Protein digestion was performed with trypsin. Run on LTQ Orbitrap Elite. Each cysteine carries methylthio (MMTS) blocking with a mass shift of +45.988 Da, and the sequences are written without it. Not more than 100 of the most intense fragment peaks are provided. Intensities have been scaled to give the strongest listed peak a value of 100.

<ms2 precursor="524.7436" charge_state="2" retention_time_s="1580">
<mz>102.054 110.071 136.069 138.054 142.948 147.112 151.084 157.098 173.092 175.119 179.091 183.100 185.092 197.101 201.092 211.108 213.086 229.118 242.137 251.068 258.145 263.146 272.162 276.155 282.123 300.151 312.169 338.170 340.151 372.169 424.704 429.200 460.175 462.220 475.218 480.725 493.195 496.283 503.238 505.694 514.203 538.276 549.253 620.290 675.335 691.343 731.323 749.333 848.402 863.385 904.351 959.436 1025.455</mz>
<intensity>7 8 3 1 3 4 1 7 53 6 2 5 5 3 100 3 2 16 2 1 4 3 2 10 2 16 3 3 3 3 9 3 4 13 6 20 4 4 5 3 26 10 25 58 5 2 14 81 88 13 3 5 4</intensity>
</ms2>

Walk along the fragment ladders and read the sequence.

The precursor ion (m/z 524.7436, charge 2+) has a neutral mass of 1047.473 Da.

Take water plus a proton (19.018) as the start and read the y series from the C-terminus:
y1 147.112: +128.094 = K
y2 276.155: +129.043 = E
y ion 462.220: +186.065 = possibly W, or A + D, or E + G
y ion 549.253: +87.033 = S
y ion 620.290: +71.037 = A
y ion 749.333: +129.043 = E
y ion 848.402: +99.069 = V
From the final y ion to the full peptide (MH+): 200.08 = possibly A + E

So far the sequence reads <gap 200.08>VEAS<gap 186.065>EK, with masses in place of the unread parts.

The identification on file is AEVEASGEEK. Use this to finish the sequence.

200.08 = AE (calculated 200.080)
186.065 = GE (calculated 186.064)
Whole peptide: calculated 1047.472 Da, measured 1047.473.

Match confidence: confident
Annotated peaks: 848.402 y8 | 749.333 y7 | 620.290 y6 | 173.092 a2 | 549.253 y5 | 229.118 int(EV) | 731.323 y7-H2O | 462.220 y4 | 276.155 y2 | 424.704 y8++ | 102.054 imm E | 959.436 y9-H2O | 147.112 y1 | 258.145 y2-H2O | 429.200 b4 | 211.108 int(EV-H2O) | 272.162 a3